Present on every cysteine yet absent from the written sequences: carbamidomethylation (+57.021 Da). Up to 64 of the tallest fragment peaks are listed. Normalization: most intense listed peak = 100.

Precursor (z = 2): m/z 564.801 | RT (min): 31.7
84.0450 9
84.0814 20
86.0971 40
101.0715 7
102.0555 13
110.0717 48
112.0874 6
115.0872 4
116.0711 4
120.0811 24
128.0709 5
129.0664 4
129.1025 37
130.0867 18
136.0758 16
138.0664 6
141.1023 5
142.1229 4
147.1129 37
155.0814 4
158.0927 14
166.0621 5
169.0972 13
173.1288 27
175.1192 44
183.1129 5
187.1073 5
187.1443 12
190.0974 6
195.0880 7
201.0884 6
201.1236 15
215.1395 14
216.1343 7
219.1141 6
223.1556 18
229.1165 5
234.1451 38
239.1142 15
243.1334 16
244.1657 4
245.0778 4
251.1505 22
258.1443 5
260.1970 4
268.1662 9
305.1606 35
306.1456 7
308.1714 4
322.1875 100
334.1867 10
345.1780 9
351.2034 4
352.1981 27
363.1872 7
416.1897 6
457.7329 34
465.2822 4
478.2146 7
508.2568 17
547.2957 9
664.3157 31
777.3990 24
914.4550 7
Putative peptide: ITHISVDESK
Probability: 0.99
Mods: none | Monoisotopic mass: 1127.5823 Da | Protein match: Large ribosomal subunit protein bL9m (mrpl-9, Q95X39) | Residues: 215-224 | Residues the ladder does not order: S5-V6
Marked peaks: 84.0450 is immonium E-H2O; 84.0814 is immonium K-NH3; 86.0971 is immonium L/I; 102.0555 is immonium E; 110.0717 is immonium H; 129.1025 is y1-H2O; 130.0867 is y1-NH3; 147.1129 is y1; 187.1443 is a2; 215.1395 is b2; 216.1343 is y2-H2O; 234.1451 is y2; 334.1867 is b3-H2O; 345.1780 is y3-H2O; 352.1981 is b3; 363.1872 is y3; 457.7329 is y8++; 465.2822 is b4; 478.2146 is y4; 508.2568 is y9++; 664.3157 is y6; 777.3990 is y7; 914.4550 is y8

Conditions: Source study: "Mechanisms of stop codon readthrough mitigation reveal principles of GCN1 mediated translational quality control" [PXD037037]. Species listed for the study: Caenorhabditis elegans and Homo sapiens. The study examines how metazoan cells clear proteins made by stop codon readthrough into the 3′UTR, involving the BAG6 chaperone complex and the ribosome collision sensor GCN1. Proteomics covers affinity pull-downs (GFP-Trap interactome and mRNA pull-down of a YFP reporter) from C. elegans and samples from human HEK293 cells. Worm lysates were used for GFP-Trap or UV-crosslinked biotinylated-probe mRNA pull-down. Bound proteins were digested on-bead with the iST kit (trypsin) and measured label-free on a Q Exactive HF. Enzymatic digestion was performed using trypsin. Acquisition: HCD on Q Exactive HF.